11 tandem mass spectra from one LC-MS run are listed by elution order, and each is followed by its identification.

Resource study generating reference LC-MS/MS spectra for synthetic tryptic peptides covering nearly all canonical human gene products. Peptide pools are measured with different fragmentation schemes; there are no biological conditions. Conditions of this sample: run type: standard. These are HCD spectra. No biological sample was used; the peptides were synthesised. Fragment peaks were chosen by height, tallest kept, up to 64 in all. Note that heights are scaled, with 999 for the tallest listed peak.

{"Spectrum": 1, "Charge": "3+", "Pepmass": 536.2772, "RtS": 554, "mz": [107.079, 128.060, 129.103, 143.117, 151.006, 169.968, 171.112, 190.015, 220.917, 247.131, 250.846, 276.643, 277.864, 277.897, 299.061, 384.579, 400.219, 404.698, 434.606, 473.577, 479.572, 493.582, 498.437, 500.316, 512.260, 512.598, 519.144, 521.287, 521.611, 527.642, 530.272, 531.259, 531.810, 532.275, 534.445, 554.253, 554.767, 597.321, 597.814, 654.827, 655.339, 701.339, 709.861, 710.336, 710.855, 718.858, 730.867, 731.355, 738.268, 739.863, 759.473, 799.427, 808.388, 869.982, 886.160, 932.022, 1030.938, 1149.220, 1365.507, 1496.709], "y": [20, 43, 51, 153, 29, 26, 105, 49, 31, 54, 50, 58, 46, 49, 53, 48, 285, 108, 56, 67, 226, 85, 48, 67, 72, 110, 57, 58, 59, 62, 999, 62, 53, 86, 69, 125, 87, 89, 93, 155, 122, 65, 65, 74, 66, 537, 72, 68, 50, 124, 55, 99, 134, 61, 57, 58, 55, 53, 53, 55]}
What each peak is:
y4: 500.32
y7: 799.43
y7^2: 400.22
y11^2: 654.83
y12^2: 718.86
y12^3: 479.57
y13^3: 512.60
b2: 171.11
b7: 808.39
b7^2: 404.70
b10^2: 554.25
y1-H2O: 129.10
y12-NH3^2: 710.34
a2: 143.12
precursor-H2O^3: 530.27
Sequences that fit: {"AVQDHKEPSDKPQK": 0.90}
Modifications: none

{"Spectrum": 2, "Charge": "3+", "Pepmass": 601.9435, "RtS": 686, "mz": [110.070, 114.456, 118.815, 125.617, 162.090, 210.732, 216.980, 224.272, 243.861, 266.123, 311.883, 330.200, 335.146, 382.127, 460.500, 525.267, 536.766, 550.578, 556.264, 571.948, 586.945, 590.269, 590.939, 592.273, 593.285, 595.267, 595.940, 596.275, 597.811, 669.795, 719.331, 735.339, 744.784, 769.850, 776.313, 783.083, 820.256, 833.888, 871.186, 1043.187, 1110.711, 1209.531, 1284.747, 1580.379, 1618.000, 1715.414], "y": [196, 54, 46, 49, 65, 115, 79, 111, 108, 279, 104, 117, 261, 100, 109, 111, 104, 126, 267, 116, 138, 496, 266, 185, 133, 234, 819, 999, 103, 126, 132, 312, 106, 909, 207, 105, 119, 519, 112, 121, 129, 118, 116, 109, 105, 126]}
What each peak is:
y2: 335.15
y10^2: 669.80
y11^2: 719.33
y12^2: 769.85
y13^2: 833.89
b2: 266.12
b12^2: 735.34
y9-H2O^2: 592.27
precursor-H2O^3: 595.94
precursor-NH3^3: 596.28
H immonium: 110.07
Sequences that fit: {"HQTVHTSERTYEC[Carbamidomethyl]R": 0.90}
Modifications: carbamidomethylation on C13

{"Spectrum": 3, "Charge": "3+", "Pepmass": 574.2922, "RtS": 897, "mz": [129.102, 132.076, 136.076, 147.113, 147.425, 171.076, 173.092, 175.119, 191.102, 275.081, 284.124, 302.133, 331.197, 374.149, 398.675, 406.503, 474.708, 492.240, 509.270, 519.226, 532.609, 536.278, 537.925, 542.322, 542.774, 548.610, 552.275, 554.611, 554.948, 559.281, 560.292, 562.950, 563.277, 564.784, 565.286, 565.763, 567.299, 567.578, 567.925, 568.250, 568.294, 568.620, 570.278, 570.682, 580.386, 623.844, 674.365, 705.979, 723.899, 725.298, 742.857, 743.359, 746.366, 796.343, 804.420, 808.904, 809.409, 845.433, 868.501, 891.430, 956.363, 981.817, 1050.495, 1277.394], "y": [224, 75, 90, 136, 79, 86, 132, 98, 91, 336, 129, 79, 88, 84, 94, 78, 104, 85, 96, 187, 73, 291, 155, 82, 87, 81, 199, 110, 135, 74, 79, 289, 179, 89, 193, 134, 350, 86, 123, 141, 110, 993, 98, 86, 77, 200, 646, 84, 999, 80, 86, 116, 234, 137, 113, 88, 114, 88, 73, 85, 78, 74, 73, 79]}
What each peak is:
y1: 175.12
y9^2: 567.30
y10^2: 623.84
y11^2: 674.37
y12^2: 723.90
y13^3: 536.28
b2: 275.08
b3: 374.15
precursor-H2O^3: 568.29
precursor-NH3^3: 568.62
Sequences that fit: {"NC[Carbamidomethyl]VTIHQRIHTGER": 0.90}
Modifications: carbamidomethylation on C2

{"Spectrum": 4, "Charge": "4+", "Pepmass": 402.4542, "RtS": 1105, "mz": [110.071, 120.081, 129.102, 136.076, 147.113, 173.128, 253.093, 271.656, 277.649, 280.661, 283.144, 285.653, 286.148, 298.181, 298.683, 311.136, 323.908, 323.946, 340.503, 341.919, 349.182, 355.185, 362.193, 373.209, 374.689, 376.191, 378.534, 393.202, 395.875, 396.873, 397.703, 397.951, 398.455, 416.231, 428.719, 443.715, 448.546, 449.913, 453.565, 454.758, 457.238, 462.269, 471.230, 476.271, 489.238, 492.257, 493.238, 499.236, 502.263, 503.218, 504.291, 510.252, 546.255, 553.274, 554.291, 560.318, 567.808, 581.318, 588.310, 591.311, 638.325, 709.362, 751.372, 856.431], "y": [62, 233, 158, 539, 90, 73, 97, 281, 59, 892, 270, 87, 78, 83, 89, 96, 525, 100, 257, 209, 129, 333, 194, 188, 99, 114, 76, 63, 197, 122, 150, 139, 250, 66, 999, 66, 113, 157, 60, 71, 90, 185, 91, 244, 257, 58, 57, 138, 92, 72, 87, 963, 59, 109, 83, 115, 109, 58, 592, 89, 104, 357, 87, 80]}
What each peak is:
y1: 147.11
y3: 373.21
y5: 638.33
y6: 709.36
y6^2: 355.19
y7: 856.43
y7^2: 428.72
y7^3: 286.15
y8^2: 510.25
y8^3: 340.50
b5: 489.24
b6: 588.31
b7: 751.37
b7^2: 376.19
y1-H2O: 129.10
y4-H2O: 492.26
y4-NH3: 493.24
b5-H2O: 471.23
b6-H2O^2: 285.65
a6: 560.32
precursor-H2O^4: 397.95
int(YF-CO): 283.14
int(YF): 311.14
H immonium: 110.07
F immonium: 120.08
Y immonium: 136.08
Sequences that fit: {"GTRSSVYFAQHPEK": 0.99}
Modifications: none

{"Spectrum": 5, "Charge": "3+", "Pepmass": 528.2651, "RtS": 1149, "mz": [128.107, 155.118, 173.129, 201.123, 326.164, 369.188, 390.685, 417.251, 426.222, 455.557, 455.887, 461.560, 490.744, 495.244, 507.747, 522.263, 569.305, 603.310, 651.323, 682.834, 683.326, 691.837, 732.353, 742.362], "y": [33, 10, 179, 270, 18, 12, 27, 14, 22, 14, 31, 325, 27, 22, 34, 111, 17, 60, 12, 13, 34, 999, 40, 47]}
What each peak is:
y3: 417.25
y5: 603.31
y6: 732.35
y9^2: 507.75
y12^2: 691.84
y12^3: 461.56
y13^2: 742.36
y13^3: 495.24
b2: 201.12
b5: 569.31
b8^2: 426.22
b9^2: 490.74
y12-H2O^2: 682.83
y12-NH3^2: 683.33
a2: 173.13
precursor-H2O^3: 522.26
int(PRD): 369.19
int(PRDPGQ): 651.32
Sequences that fit: {"VTPRDPGQEGELER": 0.90}
Modifications: none

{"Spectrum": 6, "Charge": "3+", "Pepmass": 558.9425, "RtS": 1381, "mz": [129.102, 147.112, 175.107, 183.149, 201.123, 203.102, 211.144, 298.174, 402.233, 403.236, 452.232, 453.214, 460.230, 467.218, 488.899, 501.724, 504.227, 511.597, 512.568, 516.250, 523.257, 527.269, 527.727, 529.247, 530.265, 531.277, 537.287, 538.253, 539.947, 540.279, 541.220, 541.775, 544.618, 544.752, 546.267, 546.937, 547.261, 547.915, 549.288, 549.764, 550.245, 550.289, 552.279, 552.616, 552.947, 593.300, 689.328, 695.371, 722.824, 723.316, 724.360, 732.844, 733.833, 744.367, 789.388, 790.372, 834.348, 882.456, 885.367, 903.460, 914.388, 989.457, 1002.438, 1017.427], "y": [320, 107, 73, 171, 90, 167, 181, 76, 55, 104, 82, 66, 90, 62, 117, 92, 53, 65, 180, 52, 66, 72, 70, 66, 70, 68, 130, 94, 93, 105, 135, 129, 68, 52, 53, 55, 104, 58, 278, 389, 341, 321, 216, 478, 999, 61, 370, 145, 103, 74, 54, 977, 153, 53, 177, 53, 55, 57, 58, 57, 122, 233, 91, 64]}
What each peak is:
y5: 593.30
y11^2: 689.33
y12^2: 732.84
y12^3: 488.90
y13^2: 789.39
b2: 211.14
b3: 298.17
b8^2: 460.23
a2: 183.15
precursor-H2O^3: 552.95
Sequences that fit: {"PLSPARC[Carbamidomethyl]HYSSFPR": 0.90}
Modifications: carbamidomethylation on C7

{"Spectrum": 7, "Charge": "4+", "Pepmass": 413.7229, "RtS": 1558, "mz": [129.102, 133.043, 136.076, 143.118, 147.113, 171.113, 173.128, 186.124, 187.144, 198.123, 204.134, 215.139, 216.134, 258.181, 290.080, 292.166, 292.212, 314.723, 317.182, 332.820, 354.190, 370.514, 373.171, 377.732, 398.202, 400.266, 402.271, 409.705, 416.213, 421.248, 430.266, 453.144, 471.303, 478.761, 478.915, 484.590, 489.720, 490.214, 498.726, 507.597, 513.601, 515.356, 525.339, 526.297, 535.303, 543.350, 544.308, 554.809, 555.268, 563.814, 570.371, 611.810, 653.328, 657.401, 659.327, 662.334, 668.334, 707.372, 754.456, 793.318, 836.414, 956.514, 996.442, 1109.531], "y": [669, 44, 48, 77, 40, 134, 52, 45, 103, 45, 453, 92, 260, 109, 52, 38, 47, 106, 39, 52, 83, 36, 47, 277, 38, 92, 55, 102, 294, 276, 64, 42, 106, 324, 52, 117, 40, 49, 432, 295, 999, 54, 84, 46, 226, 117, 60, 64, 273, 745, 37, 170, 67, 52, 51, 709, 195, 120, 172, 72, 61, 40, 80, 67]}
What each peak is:
y1: 147.11
y2: 204.13
y4: 416.21
y5: 544.31
y6: 707.37
y6^2: 354.19
y7: 836.41
y8: 996.44
y8^2: 498.73
y8^3: 332.82
y9: 1109.53
y9^2: 555.27
y9^3: 370.51
y10^2: 611.81
y11^2: 662.33
y12^3: 484.59
y13^3: 513.60
b4: 430.27
b5: 543.35
y1-H2O: 129.10
y2-H2O: 186.12
y4-H2O: 398.20
y5-H2O: 526.30
y7-H2O^2: 409.71
y8-H2O^2: 489.72
y8-NH3^2: 490.21
y11-H2O^2: 653.33
b5-H2O: 525.34
a2: 173.13
a4: 402.27
a5: 515.36
int(TI-CO): 187.14
int(SK-H2O): 198.12
int(TI): 215.14
int(SK): 216.13
int(C[Carbamidomethyl]E): 290.08
int(YK): 292.17
int(SKT): 317.18
int(C[Carbamidomethyl]EY): 453.14
C(cam) immonium: 133.04
Y immonium: 136.08
Sequences that fit: {"ISKTILC[Carbamidomethyl]EYKPDGK": 0.99}
Modifications: carbamidomethylation on C7

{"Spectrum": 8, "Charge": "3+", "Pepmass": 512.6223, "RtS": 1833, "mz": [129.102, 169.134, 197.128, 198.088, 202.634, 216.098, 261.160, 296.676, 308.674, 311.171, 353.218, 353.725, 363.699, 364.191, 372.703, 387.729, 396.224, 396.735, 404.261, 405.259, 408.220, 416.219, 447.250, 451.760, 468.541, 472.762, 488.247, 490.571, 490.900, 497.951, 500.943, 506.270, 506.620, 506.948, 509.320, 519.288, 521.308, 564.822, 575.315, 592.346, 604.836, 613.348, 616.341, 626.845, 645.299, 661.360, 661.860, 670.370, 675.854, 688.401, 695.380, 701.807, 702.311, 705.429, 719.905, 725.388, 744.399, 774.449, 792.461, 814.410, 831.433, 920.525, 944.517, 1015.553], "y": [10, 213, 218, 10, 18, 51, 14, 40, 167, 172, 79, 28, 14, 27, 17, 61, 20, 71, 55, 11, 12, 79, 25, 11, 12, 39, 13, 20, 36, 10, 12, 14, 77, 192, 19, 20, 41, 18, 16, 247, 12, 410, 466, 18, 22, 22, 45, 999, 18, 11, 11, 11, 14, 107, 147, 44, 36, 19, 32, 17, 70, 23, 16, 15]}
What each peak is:
y3: 404.26
y3^2: 202.63
y4: 519.29
y5: 616.34
y5^2: 308.67
y6: 744.40
y6^2: 372.70
y7: 831.43
y7^2: 416.22
y8: 944.52
y8^2: 472.76
y9: 1015.55
y10^2: 564.82
y11^2: 613.35
y12^2: 670.37
y12^3: 447.25
y13^2: 719.91
b2: 197.13
b3: 311.17
b4: 408.22
b5: 521.31
b6: 592.35
b7: 705.43
b8: 792.46
b9: 920.53
b13^2: 695.38
y1-H2O: 129.10
y6-H2O^2: 363.70
y6-NH3^2: 364.19
y7-NH3: 814.41
y11-NH3^2: 604.84
y12-H2O^2: 661.36
y12-NH3^2: 661.86
b6-NH3: 575.32
b7-NH3: 688.40
b8-H2O: 774.45
a2: 169.13
precursor-H2O^3: 506.62
precursor-NH3^3: 506.95
int(SQ-H2O): 198.09
int(SQ): 216.10
int(NPLA): 396.22
Sequences that fit: {"PVNPLAISQPDTRK": 0.99}
Modifications: none

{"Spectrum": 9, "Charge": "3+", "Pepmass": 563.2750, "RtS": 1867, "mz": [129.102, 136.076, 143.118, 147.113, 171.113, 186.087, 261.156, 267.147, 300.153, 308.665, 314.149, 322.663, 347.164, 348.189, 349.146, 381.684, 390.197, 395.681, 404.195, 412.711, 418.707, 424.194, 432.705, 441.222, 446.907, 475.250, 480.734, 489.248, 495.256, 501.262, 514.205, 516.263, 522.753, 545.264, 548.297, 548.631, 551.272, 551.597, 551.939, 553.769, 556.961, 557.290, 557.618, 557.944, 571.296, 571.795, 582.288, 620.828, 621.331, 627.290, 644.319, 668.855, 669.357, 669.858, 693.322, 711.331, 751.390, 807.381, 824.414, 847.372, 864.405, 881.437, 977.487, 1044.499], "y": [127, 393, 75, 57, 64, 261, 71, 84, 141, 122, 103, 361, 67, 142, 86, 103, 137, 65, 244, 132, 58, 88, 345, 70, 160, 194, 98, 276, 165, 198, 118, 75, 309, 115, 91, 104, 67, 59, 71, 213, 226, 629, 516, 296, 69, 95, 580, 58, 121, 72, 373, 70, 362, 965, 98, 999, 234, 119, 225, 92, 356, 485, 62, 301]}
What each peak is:
y1: 147.11
y2: 261.16
y3: 348.19
y4: 495.26
y5: 582.29
y6: 711.33
y7: 824.41
y7^2: 412.71
y8: 881.44
y8^2: 441.22
y9: 1044.50
y9^2: 522.75
b4: 516.26
b5: 644.32
b5^2: 322.66
b6: 807.38
b6^2: 404.20
b7: 864.41
b7^2: 432.71
b8: 977.49
b8^2: 489.25
b9^2: 553.77
y1-H2O: 129.10
y6-H2O: 693.32
y6-H2O^2: 347.16
b5-NH3: 627.29
b5-NH3^2: 314.15
b6-NH3^2: 395.68
b7-NH3: 847.37
b7-NH3^2: 424.19
b8-NH3^2: 480.73
int(GI-CO): 143.12
int(GI): 171.11
Y immonium: 136.08
Sequences that fit: {"C[Carbamidomethyl]KNLQYGIESFSNK": 0.99}
Modifications: carbamidomethylation on C1

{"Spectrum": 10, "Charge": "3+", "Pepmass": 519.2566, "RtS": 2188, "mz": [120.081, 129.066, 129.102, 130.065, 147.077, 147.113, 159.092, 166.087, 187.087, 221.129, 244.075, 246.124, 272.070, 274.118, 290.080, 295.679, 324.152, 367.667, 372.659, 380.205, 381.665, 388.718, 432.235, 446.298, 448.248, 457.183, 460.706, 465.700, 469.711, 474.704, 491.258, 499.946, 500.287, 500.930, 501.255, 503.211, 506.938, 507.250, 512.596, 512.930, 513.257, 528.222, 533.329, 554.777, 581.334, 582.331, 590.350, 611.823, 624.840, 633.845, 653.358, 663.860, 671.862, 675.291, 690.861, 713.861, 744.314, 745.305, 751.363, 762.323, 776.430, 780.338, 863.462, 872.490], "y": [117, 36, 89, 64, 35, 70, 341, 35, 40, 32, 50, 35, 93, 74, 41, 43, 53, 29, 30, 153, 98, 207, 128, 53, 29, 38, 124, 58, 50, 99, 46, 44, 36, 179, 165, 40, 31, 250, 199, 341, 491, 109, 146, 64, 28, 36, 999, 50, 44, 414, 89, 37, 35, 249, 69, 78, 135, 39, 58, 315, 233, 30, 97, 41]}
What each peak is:
y1: 147.11
y4: 446.30
y5: 533.33
y6: 590.35
y6^2: 295.68
y7: 776.43
y7^2: 388.72
y8: 863.46
y8^2: 432.24
y12^2: 633.85
y13^2: 713.86
b2: 290.08
b7: 780.34
y1-H2O: 129.10
y7-NH3^2: 380.21
y12-H2O^2: 624.84
b2-H2O: 272.07
b4-H2O: 457.18
b5-H2O: 528.22
b6-H2O: 675.29
b7-H2O: 762.32
b7-H2O^2: 381.67
b8-H2O^2: 474.70
b9-H2O^2: 503.21
precursor-H2O^3: 513.26
int(SW-CO): 246.12
int(SW): 274.12
F immonium: 120.08
W immonium: 159.09
Sequences that fit: {"EC[Carbamidomethyl]GKAFSWGSSLVK": 0.99}
Modifications: carbamidomethylation on C2

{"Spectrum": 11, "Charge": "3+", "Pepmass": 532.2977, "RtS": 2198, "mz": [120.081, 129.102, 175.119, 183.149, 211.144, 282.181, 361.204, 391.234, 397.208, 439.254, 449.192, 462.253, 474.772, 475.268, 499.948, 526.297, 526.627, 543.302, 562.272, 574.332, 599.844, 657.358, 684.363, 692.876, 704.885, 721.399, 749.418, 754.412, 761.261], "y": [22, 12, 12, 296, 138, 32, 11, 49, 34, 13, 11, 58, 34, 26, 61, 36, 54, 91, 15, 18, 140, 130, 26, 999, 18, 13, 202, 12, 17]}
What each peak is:
y1: 175.12
y7^2: 439.25
y8^2: 474.77
y9^2: 543.30
y10^2: 599.84
y11^2: 657.36
y12^2: 692.88
y12^3: 462.25
y13^2: 749.42
y13^3: 499.95
b2: 211.14
b3: 282.18
b4: 397.21
y12-NH3^2: 684.36
a2: 183.15
precursor-H2O^3: 526.30
precursor-NH3^3: 526.63
F immonium: 120.08
Sequences that fit: {"PIADLHAAQRFLSR": 0.99}
Modifications: none